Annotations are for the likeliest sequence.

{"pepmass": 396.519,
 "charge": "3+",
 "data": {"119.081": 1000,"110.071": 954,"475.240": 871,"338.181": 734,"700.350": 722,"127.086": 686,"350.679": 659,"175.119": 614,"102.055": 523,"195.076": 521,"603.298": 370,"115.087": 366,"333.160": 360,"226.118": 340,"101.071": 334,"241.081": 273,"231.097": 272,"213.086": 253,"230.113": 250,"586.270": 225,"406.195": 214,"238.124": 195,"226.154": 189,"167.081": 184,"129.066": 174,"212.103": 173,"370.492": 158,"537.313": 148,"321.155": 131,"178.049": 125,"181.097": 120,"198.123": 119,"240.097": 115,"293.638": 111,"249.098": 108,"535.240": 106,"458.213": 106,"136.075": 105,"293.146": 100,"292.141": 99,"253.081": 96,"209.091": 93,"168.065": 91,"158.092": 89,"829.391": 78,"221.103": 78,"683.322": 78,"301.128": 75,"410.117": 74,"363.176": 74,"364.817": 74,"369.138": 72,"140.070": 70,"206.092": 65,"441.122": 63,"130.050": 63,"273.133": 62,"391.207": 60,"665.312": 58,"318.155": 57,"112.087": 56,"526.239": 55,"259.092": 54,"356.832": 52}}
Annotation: 175.119 [y1 +R] | 338.181 [y2 +Y] | 475.240 [y3 +H] | 238.124 [y3++] | 603.298 [y4 +Q] | 700.350 [y5 +P] | 350.679 [y5++] | 829.391 [y6 +E] | 230.113 [b2 +TQ] | 158.092 [y1-NH3] | 321.155 [y2-NH3] | 458.213 [y3-NH3] | 586.270 [y4-NH3] | 293.638 [y4-NH3++] | 683.322 [y5-NH3] | 406.195 [y6-H2O++] | 535.240 [y8-NH3++] | 212.103 [b2-H2O] | 213.086 [b2-NH3] | 198.123 [PQ-CO internal] | 226.118 [PQ internal] | 231.097 [EE-CO internal] | 241.081 [EE-H2O internal] | 259.092 [EE internal] | 273.133 [HY-CO internal] | 301.128 [HY internal] | 363.176 [PQH internal] | 526.239 [PQHY internal] | 101.071 [imm(Q)] | 102.055 [imm(E)] | 110.071 [imm(H)] | 112.087 [imm(R-NH3)] | 136.075 [imm(Y)]
Best candidate: TQEEPQHYR
Estimated confidence: 0.99
Modifications: none | Formula: C50H74N16O18 | Residues whose order the peaks leave open: T1-Q2

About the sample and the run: Derived from Rattus norvegicus. The protease used was trypsin.